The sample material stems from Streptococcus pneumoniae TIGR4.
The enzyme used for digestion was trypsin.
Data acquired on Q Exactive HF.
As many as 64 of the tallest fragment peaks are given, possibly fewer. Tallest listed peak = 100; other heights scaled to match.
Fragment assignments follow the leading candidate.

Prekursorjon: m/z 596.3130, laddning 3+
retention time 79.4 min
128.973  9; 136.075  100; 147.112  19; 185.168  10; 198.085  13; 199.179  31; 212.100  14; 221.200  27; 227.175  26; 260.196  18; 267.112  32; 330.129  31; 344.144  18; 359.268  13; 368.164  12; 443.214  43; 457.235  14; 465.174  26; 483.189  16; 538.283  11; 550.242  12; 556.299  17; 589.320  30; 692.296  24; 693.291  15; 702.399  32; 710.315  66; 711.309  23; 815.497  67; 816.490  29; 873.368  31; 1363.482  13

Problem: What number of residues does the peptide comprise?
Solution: It contains 15 residues.

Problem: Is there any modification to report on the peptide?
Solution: No modifications to list.

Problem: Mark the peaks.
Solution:
147.112: y1+
260.196: y2+
359.268: y3+
589.320: y5+
702.399: y6+
815.497: y7+
267.112: b2+
368.164: b3+
483.189: b4+
710.315: b6+
873.368: b7+
465.174: b4-H2O+
692.296: b6-H2O+
693.291: b6-NH3+
227.175: int LI
330.129: int DDV
344.144: int IDD
443.214: int IDDV
457.235: int LIDD
136.075: imm(Y)

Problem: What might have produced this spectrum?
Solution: EHTDLNYVLIDDVIK
Est. probability: 0.99

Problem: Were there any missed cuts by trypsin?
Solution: No missed sites.

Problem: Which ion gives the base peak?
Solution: m/z 136.075 represents imm(Y), namely the immonium ion of tyrosine.

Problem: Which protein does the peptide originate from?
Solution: Lipoprotein (SP_0845, A0A0H2UPF3), residues 119 to 133.

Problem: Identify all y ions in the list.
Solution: y1, y2, y3, y5, y6 and y7.